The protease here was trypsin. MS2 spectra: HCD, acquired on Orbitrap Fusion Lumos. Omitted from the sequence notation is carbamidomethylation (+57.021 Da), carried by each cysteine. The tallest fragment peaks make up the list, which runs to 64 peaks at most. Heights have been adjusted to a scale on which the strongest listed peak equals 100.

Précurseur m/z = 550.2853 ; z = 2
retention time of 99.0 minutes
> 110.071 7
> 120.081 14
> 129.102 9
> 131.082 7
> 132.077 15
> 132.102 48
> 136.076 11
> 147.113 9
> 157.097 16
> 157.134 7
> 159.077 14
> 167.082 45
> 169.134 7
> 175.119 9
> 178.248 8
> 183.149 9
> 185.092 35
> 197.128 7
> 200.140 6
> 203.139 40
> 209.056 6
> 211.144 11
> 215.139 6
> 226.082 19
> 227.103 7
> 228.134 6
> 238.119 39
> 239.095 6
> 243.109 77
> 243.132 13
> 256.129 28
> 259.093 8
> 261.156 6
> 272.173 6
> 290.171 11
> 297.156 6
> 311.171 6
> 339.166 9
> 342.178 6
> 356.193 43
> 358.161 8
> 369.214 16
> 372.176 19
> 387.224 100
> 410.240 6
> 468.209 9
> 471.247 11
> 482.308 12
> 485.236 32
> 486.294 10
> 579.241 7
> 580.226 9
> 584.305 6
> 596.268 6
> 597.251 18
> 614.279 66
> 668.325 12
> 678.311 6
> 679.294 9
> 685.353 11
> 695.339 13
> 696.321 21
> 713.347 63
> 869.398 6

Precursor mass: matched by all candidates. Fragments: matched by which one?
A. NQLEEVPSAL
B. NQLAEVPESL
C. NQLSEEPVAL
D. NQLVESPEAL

Which one? A, NQLEEVPSAL. The b and y ions that match come to 10 for A, 3 for B, 4 for C and 5 for D.

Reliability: 99%
Interpreted peaks: y4 at 387.224, b2 at 243.109, b5 at 614.279, b6 at 713.347, y1 at 132.102, internal-PS-H2O at 167.082, b3 at 356.193, y2 at 203.139, internal-PSA-H2O at 238.119, internal-PS at 185.092, b4 at 485.236, internal-PSA at 256.129, b6-NH3 at 696.321, b2-NH3 at 226.082, internal-LEE at 372.176, b5-NH3 at 597.251, internal-PS-CO at 157.097, y4-H2O at 369.214, internal-SA at 159.077, b6-H2O at 695.339, internal-LE at 243.132, y3 at 290.171, a6 at 685.353, internal-LEEV at 471.247, y5 at 486.294, b3-NH3 at 339.166, b4-NH3 at 468.209, internal-EEV at 358.161, internal-EE at 259.093, internal-SA-CO at 131.082, internal-VP at 197.128, internal-VP-CO at 169.134, internal-LE-CO at 215.139, b5-H2O at 596.268